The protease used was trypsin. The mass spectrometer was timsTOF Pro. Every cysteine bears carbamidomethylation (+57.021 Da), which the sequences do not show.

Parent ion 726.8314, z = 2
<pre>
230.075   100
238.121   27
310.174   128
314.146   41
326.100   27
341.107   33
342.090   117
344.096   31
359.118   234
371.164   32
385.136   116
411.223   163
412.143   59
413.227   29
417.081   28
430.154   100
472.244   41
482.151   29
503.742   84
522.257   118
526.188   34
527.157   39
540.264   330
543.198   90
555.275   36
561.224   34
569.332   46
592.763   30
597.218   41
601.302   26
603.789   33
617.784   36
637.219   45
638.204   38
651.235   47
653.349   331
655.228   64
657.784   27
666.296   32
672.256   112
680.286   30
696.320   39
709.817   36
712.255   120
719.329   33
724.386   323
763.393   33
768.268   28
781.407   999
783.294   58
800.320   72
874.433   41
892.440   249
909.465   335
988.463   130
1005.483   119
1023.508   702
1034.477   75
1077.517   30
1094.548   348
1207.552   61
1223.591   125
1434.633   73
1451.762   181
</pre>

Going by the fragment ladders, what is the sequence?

The precursor ion (m/z 726.8314, charge 2+) has a neutral mass of 1451.648 Da.

We read the y series from the C-terminus, starting from water plus a proton (19.018):
y2 310.174: +291.156 = tentatively K + Y, order unknown
y3 411.223: +101.049 = T
y4 540.264: +129.041 = E
y5 653.349: +113.085 = L/I
y6 724.386: +71.037 = A
y7 781.407: +57.021 = G
y8 909.465: +128.058 = Q
y9 1023.508: +114.043 = N
y10 1094.548: +71.040 = A
y11 1223.591: +129.043 = E
From the final y ion to the full peptide (MH+): 229.06 = tentatively D + N, order unknown

With a proton (1.007) as the starting point, the b ladder from the N-terminus reads:
b2 230.075: +229.068 = tentatively D + N, order unknown
b3 359.118: +129.043 = E
b4 430.154: +71.036 = A
b6 672.256: +242.102 = tentatively N + Q, order unknown
b? 800.320: +128.064 = tentatively Q, or A + G, order unknown

Putting the steps together: [229.068]EANQGALET[291.156]. This is not a full sequence. Any L could be I.

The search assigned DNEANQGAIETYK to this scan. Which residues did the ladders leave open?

- DN: calculated 229.070, observed 229.068
- YK: calculated 291.158, observed 291.156
Total: 1451.653 Da calculated, 1451.648 Da from the precursor.

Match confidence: 99%
Peak annotations:
ion	m/z
b2	230.075
y2	310.174
internal ANQ	314.146
b3-H2O	341.107
b3-NH3	342.090
b3	359.118
internal ANQG	371.164
y3	411.223
b4-H2O	412.143
b4	430.154
y9-NH3 2+	503.742
y4-H2O	522.257
b5-H2O	526.188
y4	540.264
y11-NH3 2+	603.789
y5	653.349
b6-NH3	655.228
b6	672.256
b7-NH3	712.255
y6	724.386
y7-H2O	763.393
y7	781.407
b8-NH3	783.294
b8	800.320
y8-NH3	892.440
y8	909.465
y9	1023.508
y10-NH3	1077.517
y10	1094.548
y11	1223.591